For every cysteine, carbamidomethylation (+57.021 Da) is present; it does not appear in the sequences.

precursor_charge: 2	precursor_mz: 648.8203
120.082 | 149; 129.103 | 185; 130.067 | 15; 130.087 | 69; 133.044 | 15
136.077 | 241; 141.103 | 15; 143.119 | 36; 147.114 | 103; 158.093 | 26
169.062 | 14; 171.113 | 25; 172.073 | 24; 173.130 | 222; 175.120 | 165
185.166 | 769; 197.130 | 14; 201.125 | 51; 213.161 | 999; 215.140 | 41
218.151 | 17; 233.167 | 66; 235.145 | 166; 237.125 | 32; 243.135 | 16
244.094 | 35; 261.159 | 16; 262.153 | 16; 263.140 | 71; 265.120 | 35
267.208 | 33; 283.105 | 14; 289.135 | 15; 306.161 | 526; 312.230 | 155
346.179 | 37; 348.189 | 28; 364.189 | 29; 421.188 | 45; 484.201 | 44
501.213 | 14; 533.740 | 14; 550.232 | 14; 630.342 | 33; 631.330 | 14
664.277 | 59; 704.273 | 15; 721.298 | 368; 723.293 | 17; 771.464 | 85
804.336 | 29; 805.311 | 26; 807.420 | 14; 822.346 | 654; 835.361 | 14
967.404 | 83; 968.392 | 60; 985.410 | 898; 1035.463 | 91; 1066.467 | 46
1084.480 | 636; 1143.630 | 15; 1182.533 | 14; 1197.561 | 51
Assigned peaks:
175.120 → y1 +R
306.161 → y2 +M
421.188 → y3 +D
550.232 → y4 +E
664.277 → y5 +N
721.298 → y6 +G
822.346 → y7 +T
985.410 → y8 +Y
1084.480 → y9 +V
1197.561 → y10 +L
213.161 → b2 +VL
312.230 → b3 +V
158.093 → y1-NH3
289.135 → y2-NH3
704.273 → y6-NH3
804.336 → y7-H2O
967.404 → y8-H2O
968.392 → y8-NH3
484.201 → y8-H2O++
1066.467 → y9-H2O
533.740 → y9-H2O++
185.166 → a2
172.073 → GN internal
235.145 → VY-CO internal
237.125 → YT-CO internal
244.094 → NE internal
263.140 → VY internal
265.120 → YT internal
346.179 → VYT-H2O internal
364.189 → VYT internal
136.077 → imm Y
First choice: VLVYTGNEDMR
Assignment confidence: 99%
Not ruled out: none close
Chemical formula: C55H89N15O19S; Intensity explained: 81%; Protein: Protein disulfide isomerase-like 1-3 (PDIL1-3, Q8VX13); Organism: Arabidopsis thaliana; Stretches of unproven order: none

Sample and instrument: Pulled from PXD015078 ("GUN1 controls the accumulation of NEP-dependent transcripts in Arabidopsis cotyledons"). The specimen is from Arabidopsis thaliana. Sample details: strain: Col-0; genotype: wild type; material: seedlings (cotyledons); treatment: lincomycin; time: 6 days after sowing; extract: soluble protein fraction. The peptides come from proteins digested with trypsin. Spectra were acquired on Q Exactive.